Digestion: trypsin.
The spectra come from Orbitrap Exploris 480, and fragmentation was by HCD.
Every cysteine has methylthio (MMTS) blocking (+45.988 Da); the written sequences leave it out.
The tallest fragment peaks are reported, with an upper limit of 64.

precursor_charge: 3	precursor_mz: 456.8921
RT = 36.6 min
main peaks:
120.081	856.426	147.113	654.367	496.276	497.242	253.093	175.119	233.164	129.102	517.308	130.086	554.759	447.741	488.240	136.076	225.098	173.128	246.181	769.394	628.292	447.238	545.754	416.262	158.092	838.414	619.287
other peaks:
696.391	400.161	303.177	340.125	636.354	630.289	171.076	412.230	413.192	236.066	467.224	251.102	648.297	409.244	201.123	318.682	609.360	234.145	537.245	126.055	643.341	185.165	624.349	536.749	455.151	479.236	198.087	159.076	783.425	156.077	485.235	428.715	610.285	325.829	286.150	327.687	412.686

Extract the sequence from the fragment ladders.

From precursor m/z 456.8921 and charge 3+, the neutral mass comes to 1367.654 Da.

From the C-terminus, the y series, with water plus one proton (19.018) as its origin:
y1 175.119: +156.101 = R
y2 303.177: +128.058 = Q
y3 416.262: +113.085 = L/I
y4 517.308: +101.046 = T
y5 654.367: +137.059 = H
y6 769.394: +115.027 = D
y7 856.426: +87.032 = S
Difference between MH+ and the last y ion: 512.24 = a gap of unknown composition

Sequence with mass gaps: {512.24}SDHTLQR. Any L could be I.

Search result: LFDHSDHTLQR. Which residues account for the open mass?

The gap of 512.24 is LFDH, calculated 512.238.
The whole peptide comes to 1367.658 Da, against 1367.654 measured.

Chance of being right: 99%
Peak labels:
m/z 120.081: imm F
m/z 856.426: y7
m/z 654.367: y5
m/z 497.242: y8 2+
m/z 253.093: DH internal
m/z 175.119: y1
m/z 233.164: a2
m/z 517.308: y4
m/z 554.759: y9 2+
m/z 488.240: y8-H2O 2+
m/z 225.098: HS internal
m/z 769.394: y6
m/z 628.292: y10 2+
m/z 545.754: y9-H2O 2+
m/z 416.262: y3
m/z 158.092: y1-NH3
m/z 838.414: y7-H2O
m/z 619.287: y10-H2O 2+
m/z 400.161: FDH internal
m/z 303.177: y2
m/z 340.125: DHS internal
m/z 636.354: y5-H2O
m/z 467.224: DHTL internal
m/z 318.682: y5-H2O 2+
m/z 455.151: DHSD internal
m/z 428.715: y7 2+
m/z 286.150: y2-NH3
m/z 327.687: y5 2+